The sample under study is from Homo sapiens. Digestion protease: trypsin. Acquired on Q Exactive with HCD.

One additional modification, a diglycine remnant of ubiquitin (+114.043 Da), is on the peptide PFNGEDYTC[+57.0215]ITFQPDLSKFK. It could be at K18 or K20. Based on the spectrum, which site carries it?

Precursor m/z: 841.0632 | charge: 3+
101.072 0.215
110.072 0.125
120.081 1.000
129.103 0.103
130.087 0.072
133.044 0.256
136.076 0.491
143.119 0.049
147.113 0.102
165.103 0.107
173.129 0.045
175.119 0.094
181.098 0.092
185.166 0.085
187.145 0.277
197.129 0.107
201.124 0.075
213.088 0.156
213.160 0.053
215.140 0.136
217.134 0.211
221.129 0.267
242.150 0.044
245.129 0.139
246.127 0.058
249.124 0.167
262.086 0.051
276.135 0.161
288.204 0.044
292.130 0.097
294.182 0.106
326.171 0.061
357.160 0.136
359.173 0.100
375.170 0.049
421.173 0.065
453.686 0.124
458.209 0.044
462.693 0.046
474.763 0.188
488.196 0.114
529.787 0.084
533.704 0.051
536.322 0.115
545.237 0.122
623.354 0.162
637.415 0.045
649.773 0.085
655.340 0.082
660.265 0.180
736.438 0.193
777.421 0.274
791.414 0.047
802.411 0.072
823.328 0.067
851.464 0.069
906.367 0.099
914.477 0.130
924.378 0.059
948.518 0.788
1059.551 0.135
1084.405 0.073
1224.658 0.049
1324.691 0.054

Assigned site K18: PFNGEDYTC[+57.0215]ITFQPDLSK[+114.0429]FK. Modification at K18 explains y1 at 147.113 and y2 at 294.182; modification at K20 does not.

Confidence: 99%
Peaks accounted for: 120.081 imm(F); 948.518 y7; 136.076 imm(Y); 187.145 internal IT-CO; 221.129 internal TF-CO; 133.044 imm(C(cam)); 101.072 imm(Q); 217.134 a2; 736.438 y5; 474.763 y7 2+; 660.265 b6; 249.124 internal TF; 623.354 y4; 276.135 internal FQ; 213.088 internal PD; 245.129 b2; 357.160 internal TC[+57.0215]I-H2O; 215.140 internal IT; 1059.551 y8-NH3; 545.237 b5; 536.322 y3; 197.129 internal IT-H2O; 294.182 y2; 129.103 y1-H2O; 147.113 y1; 359.173 b3; 906.367 b8-H2O; 529.787 y8-H2O 2+; 655.340 internal PDLSK[+114.0429]; 201.124 internal LS; 1084.405 b9; 802.411 internal PDLSK[+114.0429]F; 130.087 y1-NH3; 851.464 y6; 823.328 b7; 326.171 internal PDL; 924.378 b8; 1324.691 y10; 262.086 internal TC[+57.0215]; 375.170 internal TC[+57.0215]I; 173.129 internal LS-CO